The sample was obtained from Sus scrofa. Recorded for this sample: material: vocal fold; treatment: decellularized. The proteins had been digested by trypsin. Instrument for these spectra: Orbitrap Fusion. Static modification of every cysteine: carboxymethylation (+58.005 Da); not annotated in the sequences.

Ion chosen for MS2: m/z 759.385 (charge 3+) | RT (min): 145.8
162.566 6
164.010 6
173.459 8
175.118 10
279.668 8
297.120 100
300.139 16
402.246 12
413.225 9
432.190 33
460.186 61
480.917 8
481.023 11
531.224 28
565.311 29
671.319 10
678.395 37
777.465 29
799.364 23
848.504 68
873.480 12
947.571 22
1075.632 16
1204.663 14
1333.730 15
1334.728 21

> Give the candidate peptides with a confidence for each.
[Gln->pyro-Glu]-QGQYAPMAIEEQVAVIYAGVR 0.99

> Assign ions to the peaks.
y1 (175.118), b3 (297.120), internal-APM (300.139), y4 (402.246), internal-PMAI (413.225), a4 (432.190), b4 (460.186), b5 (531.224), y5 (565.311), y6 (678.395), y7 (777.465), y8 (848.504), y16^2+ (873.480), y9 (947.571), y10 (1075.632), y11 (1204.663), y12 (1333.730), y12 13C (1334.728)

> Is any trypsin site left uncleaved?
No site was missed.